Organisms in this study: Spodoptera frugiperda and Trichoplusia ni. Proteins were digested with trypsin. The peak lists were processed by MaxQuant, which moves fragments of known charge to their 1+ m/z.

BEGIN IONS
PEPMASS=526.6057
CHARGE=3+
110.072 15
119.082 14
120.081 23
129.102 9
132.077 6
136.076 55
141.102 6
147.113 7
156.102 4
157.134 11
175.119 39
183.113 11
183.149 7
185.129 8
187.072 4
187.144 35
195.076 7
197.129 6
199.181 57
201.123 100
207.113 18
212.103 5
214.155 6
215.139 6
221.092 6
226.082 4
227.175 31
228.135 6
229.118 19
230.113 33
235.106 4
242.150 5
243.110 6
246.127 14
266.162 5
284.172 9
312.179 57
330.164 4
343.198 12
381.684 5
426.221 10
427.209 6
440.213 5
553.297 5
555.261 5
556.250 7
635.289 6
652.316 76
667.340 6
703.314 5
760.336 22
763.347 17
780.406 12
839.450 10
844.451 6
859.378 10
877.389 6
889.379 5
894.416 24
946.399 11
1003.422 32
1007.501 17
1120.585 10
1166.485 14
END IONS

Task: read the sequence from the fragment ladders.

The precursor ion at m/z 526.6057 carries charge 3+, so its neutral mass is 1576.795 Da.

Start at 19.018 (water plus a proton) and follow the y series from the C-terminus:
y1 175.119: +156.101 = R
y2 312.179: +137.060 = H
y3 426.221: +114.042 = N
y4 555.261: +129.040 = E
y5 652.316: +97.055 = P
y7 894.416: +242.100 = a gap (could be N + Q, in either order)
y8 1007.501: +113.085 = L/I
y9 1120.585: +113.084 = L/I
Step from the last y ion to MH+: 457.22 = a gap that this step does not resolve

Start at 1.007 (a proton) and follow the b series from the N-terminus:
b2 229.118: +228.111 = a gap (could be D + L/I, or E + V, or M + P, in either order)
b3 330.164: +101.046 = T

b 330.164 plus y 1120.585 differs from the neutral mass plus two protons by 128.06 = Q

That gives [gap 228.111]TQLL[gap 242.100]PENHR; these steps do not settle the rest. Any L could be I.

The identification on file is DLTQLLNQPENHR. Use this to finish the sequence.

DL accounts for the 228.111 gap (calc. 228.111).
NQ accounts for the 242.100 gap (calc. 242.102).
Whole peptide: calculated 1576.796 Da, measured 1576.795.

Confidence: near certain
Ion assignments: immonium H = 110.07 | y1 = 175.12 | internal LT-CO = 187.14 | internal LT-H2O = 197.13 | internal LL-CO = 199.18 | a2 = 201.12 | internal TQ-H2O = 212.10 | internal QL-CO = 214.16 | internal LT = 215.14 | internal LL = 227.18 | internal LN = 228.14 | b2 = 229.12 | internal TQ = 230.11 | internal QL = 242.15 | internal NQ = 243.11 | y2 = 312.18 | b3 = 330.16 | internal LTQ = 343.20 | y6-H2O^2 = 381.68 | y3 = 426.22 | b4-H2O = 440.21 | b5-H2O = 553.30 | y4 = 555.26 | y5-NH3 = 635.29 | y5 = 652.32 | y6-NH3 = 763.35 | y7-NH3 = 877.39 | y7 = 894.42 | y8 = 1007.50 | y9 = 1120.59